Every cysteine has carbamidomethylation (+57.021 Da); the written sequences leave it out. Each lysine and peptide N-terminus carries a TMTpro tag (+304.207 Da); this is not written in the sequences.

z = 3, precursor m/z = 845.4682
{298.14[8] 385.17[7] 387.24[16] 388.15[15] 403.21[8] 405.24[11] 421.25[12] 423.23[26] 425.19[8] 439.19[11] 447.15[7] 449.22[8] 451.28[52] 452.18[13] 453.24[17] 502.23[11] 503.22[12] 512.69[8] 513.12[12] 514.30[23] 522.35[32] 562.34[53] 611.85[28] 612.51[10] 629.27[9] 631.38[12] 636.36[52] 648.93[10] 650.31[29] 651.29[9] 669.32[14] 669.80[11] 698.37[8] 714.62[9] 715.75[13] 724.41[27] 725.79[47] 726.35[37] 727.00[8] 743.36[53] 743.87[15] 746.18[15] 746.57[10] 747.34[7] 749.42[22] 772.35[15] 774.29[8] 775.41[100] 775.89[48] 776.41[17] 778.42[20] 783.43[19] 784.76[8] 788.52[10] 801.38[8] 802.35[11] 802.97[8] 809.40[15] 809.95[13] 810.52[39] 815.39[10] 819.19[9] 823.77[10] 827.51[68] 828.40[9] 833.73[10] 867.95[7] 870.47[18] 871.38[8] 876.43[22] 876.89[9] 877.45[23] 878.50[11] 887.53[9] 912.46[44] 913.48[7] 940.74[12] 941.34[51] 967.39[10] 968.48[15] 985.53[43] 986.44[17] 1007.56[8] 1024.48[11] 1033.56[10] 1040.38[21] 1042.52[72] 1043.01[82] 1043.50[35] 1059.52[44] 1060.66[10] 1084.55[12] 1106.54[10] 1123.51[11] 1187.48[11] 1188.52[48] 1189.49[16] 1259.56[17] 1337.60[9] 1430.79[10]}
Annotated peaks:
a2: 421.25
b2: 449.22
y1: 451.28
y1 isotope: 452.18
y2: 522.35
b9++: 611.85
y3: 636.36
b10++: 669.32
b11++: 725.79
b12++: 775.41
b5: 778.42
y4: 783.43
y5: 870.47
y5 isotope: 871.38
b14++: 876.43
b6: 877.45
b6 isotope: 878.50
y6-NH3: 968.48
y6: 985.53
y6 isotope: 986.44
b7: 1024.48
b17++: 1043.01
y7: 1084.55
b8: 1123.51
b10: 1337.60
Hits:
* GSDTLVFVVDLVDSFNAK, probability 0.99
Mods: only the fixed ones
Molecular formula: C103[13C]14H186N22[15N]4O35
Calculated mass: 2533.3925 Da
Explained intensity: 34%
Bond coverage: 14 of 17
Organism: Streptomyces formicae
Measured neutral mass: 2533.383 Da
Order not fixed by the main ion series: G1-S2, D3-L5

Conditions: Organism(s): Streptomyces formicae. Sample conditions: material: whole-cell biomass; medium: SFM agar; time: 5 days growth. The digesting enzyme was trypsin. The mass spectrometer used was Orbitrap Eclipse, with CID as the fragmentation method. MS2 resolution: low (0.5 m/z tolerance).